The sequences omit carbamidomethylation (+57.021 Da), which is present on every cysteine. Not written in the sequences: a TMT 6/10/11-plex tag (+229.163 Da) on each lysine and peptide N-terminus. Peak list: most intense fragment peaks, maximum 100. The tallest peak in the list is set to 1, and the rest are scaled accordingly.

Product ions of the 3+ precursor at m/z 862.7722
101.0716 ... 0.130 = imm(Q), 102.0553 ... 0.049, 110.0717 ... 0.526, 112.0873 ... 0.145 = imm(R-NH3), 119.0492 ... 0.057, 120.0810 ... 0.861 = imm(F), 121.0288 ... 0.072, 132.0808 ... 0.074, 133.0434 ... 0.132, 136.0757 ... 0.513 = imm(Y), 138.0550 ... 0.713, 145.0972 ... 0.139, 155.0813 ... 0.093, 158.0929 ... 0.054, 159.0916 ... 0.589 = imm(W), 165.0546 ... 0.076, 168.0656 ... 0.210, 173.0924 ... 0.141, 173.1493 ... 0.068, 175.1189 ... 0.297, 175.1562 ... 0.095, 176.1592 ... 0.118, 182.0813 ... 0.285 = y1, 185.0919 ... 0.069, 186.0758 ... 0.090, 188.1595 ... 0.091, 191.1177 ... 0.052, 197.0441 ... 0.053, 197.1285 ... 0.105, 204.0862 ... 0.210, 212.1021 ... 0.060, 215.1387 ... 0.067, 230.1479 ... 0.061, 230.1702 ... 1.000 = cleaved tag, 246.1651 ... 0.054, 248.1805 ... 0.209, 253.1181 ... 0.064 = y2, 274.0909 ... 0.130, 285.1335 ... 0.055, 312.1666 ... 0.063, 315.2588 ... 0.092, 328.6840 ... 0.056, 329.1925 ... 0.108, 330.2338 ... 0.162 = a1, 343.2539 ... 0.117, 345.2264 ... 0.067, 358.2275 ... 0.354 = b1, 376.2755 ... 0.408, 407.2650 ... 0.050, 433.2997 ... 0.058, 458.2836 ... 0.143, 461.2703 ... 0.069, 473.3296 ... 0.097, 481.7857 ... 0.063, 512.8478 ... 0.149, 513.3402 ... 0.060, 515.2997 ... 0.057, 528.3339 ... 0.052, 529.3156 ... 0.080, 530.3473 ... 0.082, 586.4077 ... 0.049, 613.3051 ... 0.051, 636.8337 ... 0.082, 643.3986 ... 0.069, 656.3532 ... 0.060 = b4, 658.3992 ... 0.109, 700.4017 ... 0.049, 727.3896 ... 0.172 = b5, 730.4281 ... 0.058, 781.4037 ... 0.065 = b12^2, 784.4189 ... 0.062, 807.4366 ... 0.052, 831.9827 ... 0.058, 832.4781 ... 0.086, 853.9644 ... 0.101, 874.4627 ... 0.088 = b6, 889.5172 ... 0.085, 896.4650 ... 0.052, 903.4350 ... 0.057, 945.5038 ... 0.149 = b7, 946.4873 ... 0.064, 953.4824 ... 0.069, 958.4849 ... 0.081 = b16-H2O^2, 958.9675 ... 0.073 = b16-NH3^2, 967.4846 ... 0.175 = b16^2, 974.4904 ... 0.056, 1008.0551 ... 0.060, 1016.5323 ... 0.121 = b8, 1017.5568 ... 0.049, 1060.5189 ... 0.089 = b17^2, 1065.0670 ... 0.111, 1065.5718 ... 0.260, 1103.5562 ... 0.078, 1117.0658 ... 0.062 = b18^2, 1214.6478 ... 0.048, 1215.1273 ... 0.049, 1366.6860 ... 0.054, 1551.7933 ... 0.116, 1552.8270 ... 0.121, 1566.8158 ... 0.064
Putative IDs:
1. QPNSAFAAFQNRPSSTWLTAY 0.99
Explained intensity: 39%; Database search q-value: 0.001; From protein: Complement C3 (C3, A0A8C0NYP3); Neutral mass: 2585.295 Da; Cleavage: one end was not made by the enzyme

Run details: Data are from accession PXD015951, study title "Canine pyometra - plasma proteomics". The sample was prepared from Canis lupus familiaris. For digestion, trypsin was used. Mass spectrometer used: Q Exactive Plus.